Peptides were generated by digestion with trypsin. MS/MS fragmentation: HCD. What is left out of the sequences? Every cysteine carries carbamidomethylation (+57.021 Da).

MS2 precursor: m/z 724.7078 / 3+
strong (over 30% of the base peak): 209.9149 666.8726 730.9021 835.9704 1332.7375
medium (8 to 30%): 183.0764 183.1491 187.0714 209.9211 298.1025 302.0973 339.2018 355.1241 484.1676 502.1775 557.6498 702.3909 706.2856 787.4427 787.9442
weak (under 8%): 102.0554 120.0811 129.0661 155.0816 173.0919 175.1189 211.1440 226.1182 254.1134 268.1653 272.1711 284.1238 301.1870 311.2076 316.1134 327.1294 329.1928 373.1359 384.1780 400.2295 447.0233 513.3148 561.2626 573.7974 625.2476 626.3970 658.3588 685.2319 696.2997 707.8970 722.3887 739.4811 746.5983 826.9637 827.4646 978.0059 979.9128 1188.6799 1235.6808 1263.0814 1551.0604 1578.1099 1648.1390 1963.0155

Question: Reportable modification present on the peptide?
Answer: Yes, record deamidation on N3.

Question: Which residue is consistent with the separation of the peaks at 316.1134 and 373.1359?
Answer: Observed 57.0225, residue mass 57.0215, matched to glycine (G).

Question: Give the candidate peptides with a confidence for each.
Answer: EAN(+0.98)GEPIGAPGTSNHLLLAGPR
Posterior probability: 0.99
Runners-up: none close

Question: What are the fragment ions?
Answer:
835.9704 → y17 2+
666.8726 → y13 2+
730.9021 → y15 2+
1332.7375 → y13
187.0714 → internal AN(+0.98)
339.2018 → internal PIGA
355.1241 → b4-H2O
302.0973 → internal N(+0.98)GE
702.3909 → y14 2+
298.1025 → b3-H2O
183.1491 → internal PI-CO
183.0764 → b2-H2O
502.1775 → b5
787.9442 → y16 2+ iso1
484.1676 → b5-H2O
787.4427 → y16 2+
268.1653 → internal PIG
626.3970 → y6
827.4646 → y17-H2O 2+ iso1
173.0919 → a2
329.1928 → y3
400.2295 → y4
513.3148 → y5
316.1134 → b3
155.0816 → internal PG
272.1711 → y2
826.9637 → y17-H2O 2+
658.3588 → y13-NH3 2+
284.1238 → internal GEP
211.1440 → internal PI
739.4811 → y7
226.1182 → internal GAP
102.0554 → a1
373.1359 → b4
129.0661 → internal GA
175.1189 → y1
722.3887 → y15-NH3 2+
978.0059 → y20-NH3 2+
1235.6808 → y12

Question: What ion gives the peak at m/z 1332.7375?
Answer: The ion y13 gives the peak at m/z 1332.7375; it corresponds to the last 13 residues (PGTSNHLLLAGPR), charge 1+.

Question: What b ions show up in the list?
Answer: b3, b4 and b5.

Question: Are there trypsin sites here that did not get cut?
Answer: Missed cleavages: none.